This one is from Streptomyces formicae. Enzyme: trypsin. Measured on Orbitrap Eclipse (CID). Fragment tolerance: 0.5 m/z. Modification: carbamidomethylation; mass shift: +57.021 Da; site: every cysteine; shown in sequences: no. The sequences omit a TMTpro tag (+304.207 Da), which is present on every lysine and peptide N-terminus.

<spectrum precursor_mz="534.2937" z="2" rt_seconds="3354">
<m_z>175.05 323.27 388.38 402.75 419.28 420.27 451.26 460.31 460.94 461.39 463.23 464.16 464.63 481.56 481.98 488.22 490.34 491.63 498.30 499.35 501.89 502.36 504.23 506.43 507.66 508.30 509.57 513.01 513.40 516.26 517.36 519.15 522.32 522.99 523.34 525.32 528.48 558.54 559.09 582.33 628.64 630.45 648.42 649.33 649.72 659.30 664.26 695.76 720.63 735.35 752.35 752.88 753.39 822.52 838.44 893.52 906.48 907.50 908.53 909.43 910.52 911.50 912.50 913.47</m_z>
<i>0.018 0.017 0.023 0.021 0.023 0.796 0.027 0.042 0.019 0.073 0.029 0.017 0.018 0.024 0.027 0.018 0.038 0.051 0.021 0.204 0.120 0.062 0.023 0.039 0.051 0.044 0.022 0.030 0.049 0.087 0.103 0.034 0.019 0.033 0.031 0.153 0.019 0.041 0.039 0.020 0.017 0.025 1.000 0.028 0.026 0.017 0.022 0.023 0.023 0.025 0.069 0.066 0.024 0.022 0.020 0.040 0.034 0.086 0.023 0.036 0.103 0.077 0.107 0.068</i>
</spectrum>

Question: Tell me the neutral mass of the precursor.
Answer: 1066.573 Da, i.e. (m/z − 1.00728) × 2.

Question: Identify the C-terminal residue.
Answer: Arginine (R)

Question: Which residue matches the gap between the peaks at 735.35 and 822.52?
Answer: A residue mass of 87.03, that of serine (S), matches the observed gap of 87.17.

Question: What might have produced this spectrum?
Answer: DPFASAR
How sure: 95%

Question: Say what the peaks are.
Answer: b(1) = 420.27; b(2)-H2O = 499.35; b(2) = 517.36; parent-H2O++ = 525.32; y(6)-H2O = 630.45; y(6) = 648.42; y(6) isotope = 649.33; b(4) = 735.35; b(5) = 822.52; b(6) = 893.52

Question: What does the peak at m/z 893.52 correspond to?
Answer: m/z 893.52 is assigned as b(6), that is, the first 6 residues (DPFASA), charge 1+.

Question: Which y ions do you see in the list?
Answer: y6.